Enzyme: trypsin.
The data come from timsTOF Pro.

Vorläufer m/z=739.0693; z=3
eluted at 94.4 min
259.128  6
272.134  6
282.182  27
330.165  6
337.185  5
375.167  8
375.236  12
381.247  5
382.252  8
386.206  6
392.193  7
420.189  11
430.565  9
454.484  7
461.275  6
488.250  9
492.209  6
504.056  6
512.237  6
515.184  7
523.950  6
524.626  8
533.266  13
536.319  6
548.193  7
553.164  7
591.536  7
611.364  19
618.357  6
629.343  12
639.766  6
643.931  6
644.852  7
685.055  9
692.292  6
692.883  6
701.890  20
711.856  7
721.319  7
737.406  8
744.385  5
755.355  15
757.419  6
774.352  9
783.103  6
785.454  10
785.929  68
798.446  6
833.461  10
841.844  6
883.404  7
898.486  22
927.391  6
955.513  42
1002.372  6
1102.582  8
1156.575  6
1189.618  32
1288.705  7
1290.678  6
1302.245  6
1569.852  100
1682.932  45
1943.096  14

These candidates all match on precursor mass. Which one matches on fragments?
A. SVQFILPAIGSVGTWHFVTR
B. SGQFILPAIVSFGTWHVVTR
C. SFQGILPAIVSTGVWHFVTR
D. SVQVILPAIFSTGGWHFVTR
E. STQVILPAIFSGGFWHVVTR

Final answer: B, SGQFILPAIVSFGTWHVVTR. Compare the matched b and y ions: 4 for A, 13 for B, 9 for C, 1 for D and 2 for E.

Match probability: 0.99
Peak labels: 282.182: internal LPA, 375.236: y3, 392.193: a4, 420.189: b4, 533.266: b5, 611.364: y5, 644.852: y11++, 692.883: y12-NH3++, 833.461: y15-NH3++, 898.486: y7, 955.513: y8, 1102.582: y9, 1189.618: y10, 1288.705: y11, 1569.852: y14, 1682.932: y15, 1943.096: y17